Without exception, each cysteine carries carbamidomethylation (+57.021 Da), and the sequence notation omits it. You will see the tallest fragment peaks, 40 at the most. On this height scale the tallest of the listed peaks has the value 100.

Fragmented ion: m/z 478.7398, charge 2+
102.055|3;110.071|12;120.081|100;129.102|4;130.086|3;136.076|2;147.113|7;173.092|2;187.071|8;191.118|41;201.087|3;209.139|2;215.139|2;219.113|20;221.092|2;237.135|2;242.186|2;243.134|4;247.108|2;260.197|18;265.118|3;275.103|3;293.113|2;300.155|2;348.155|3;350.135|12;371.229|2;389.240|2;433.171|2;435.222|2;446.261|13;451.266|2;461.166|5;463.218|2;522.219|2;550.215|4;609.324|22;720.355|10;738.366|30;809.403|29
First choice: FAEYGEIK
Conf.: firm, 99%
Close rivals: none close
Molecular formula: C45H65N9O14; Theoretical neutral mass: 955.4651 Da; Precursor error: -0.1 ppm; Matched intensity: 91%; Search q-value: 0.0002; Observed mass: 955.465 Da
Fragment matches: 147.11 y1 +K, 260.20 y2 +I, 389.24 y3 +E, 446.26 y4 +G, 609.32 y5 +Y, 738.37 y6 +E, 809.40 y7 +A, 219.11 b2 +FA, 348.16 b3 +E, 129.10 y1-H2O, 130.09 y1-NH3, 242.19 y2-H2O, 371.23 y3-H2O, 720.36 y6-H2O, 191.12 a2, 173.09 internal AE-CO, 187.07 internal GE, 201.09 internal AE, 215.14 internal EI-CO, 221.09 internal YG, 243.13 internal EI, 265.12 internal EY-CO, 275.10 internal EY-H2O, 293.11 internal EY, 300.16 internal GEI, 350.14 internal EYG, 463.22 internal YGEI, 102.06 imm E, 120.08 imm F, 136.08 imm Y

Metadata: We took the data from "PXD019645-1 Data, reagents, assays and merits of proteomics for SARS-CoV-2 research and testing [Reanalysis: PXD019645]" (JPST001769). The peptides result from digestion with trypsin. Measurements were performed with Orbitrap Fusion Lumos as the instrument.